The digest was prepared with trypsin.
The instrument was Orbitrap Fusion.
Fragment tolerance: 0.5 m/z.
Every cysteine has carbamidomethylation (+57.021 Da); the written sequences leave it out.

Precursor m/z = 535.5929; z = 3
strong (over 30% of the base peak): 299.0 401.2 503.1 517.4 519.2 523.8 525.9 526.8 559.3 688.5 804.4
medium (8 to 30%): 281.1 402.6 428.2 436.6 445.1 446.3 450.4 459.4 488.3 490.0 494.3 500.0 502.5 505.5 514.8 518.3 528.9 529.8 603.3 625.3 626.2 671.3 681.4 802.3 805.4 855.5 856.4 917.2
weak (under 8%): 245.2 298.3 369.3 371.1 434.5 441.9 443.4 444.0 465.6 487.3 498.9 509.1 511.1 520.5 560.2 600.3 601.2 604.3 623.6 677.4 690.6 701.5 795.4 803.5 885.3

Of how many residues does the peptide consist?
Residue count: 15.

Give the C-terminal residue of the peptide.
K (lysine).

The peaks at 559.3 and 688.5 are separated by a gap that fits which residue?
The difference is 129.2, which corresponds to glutamate (E), residue mass 129.0.

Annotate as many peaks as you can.
488.3 [y4], 559.3 [y5 +A], 688.5 [y6 +E], 401.2 [y7(2+) +I], 517.4 [b5], 804.4 [b8 +SAE], 402.6 [b8(2+)], 459.4 [b9(2+) +I], 523.8 [b10(2+) +E], 681.4 [b13(2+) +ADE], 671.3 [y6-NH3], 600.3 [y11-H2O(2+)], 450.4 [b9-H2O(2+)], 514.8 [b10-H2O(2+)], 560.2 [y5 13C], 805.4 [b8 13C]

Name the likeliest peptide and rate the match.
1) KSTAESAEIEADEPK	99%